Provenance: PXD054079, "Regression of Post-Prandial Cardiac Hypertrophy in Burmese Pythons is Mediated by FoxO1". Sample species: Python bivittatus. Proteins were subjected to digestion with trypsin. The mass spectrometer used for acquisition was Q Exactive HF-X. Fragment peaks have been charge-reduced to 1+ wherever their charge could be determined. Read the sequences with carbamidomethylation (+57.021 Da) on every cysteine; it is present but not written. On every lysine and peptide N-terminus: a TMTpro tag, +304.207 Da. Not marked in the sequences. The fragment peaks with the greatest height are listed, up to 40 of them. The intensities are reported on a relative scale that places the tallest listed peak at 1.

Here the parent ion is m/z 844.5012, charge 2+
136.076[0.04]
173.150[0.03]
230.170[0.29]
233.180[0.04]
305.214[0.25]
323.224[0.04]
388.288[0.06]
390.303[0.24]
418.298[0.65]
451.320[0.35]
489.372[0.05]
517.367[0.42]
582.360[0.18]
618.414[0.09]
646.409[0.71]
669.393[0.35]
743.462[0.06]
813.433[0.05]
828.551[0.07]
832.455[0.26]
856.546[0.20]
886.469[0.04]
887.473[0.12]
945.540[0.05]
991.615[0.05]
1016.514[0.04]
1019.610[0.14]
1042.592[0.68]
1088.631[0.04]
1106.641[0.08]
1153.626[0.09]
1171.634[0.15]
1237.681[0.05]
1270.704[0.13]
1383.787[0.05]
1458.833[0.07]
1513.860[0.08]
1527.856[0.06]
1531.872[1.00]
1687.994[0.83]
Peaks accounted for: 451.320 y1 +K, 582.360 y2 +M, 669.393 y3 +S, 832.455 y4 +Y, 945.540 y5 +L, 1042.592 y6 +P, 1171.634 y7 +E, 1270.704 y8 +V, 418.298 b1 +L, 517.367 b2 +V, 646.409 b3 +E, 743.462 b4 +P, 856.546 b5 +L, 1019.610 b6 +Y, 1106.641 b7 +S, 1237.681 b8 +M, 1153.626 y7-H2O, 1088.631 b7-H2O, 390.303 a1, 489.372 a2, 618.414 a3, 828.551 a5, 991.615 a6, 1687.994 parent, 136.076 immonium Y, 305.214 intact tag
Peptide matches: {"LVEPLYSMK": 0.99}
Elemental formula: C66[13C]14H132N12[15N]4O20S | Error: +0.2 ppm | Share of listed intensity explained: 76% | Bonds covered: 8 of 8 | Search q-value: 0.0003 | Source protein: Glucosamine-6-phosphate isomerase (GNPDA1, A0A9F2NWH2) | Location: 265-273 | Species: Python bivittatus | Measured neutral mass: 1686.988 Da